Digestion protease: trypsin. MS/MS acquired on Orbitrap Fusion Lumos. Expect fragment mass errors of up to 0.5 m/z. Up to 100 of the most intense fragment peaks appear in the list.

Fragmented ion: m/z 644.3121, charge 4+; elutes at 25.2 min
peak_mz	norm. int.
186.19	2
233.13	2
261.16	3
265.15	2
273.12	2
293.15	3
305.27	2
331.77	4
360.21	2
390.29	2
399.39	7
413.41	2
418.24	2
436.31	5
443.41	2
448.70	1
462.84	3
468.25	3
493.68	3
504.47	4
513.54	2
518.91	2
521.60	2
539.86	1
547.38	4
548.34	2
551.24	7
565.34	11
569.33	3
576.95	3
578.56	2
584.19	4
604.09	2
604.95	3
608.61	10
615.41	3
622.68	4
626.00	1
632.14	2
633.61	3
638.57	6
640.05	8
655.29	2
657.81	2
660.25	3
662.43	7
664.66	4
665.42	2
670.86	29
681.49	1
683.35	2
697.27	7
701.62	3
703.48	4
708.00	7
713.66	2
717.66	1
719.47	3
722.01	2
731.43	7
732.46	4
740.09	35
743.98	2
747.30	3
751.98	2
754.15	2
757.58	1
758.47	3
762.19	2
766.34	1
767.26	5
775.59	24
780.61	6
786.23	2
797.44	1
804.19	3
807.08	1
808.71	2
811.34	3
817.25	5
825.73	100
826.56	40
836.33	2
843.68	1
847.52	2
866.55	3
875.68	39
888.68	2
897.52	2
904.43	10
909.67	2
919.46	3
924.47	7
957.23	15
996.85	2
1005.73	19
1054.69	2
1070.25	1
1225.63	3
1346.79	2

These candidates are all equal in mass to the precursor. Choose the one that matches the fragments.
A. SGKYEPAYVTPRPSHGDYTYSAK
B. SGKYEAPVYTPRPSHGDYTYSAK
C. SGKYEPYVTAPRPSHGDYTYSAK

Pick C, SGKYEPYVTAPRPSHGDYTYSAK. Matched b and y ions by option: 30 for A, 25 for B and 38 for C.

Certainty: 0.99
Peaks accounted for: 468.25 = y4, 569.33 = y5, 847.52 = y7, 904.43 = y8, 1225.63 = y11, 740.09 = y13++, 775.59 = y14++, 825.73 = y15++, 875.68 = y16++, 957.23 = y17++, 1005.73 = y18++, 670.86 = y18+++, 436.31 = b4, 565.34 = b5, 662.43 = b6, 331.77 = b6++, 924.47 = b8, 462.84 = b8++, 418.24 = b4-H2O, 547.38 = b5-H2O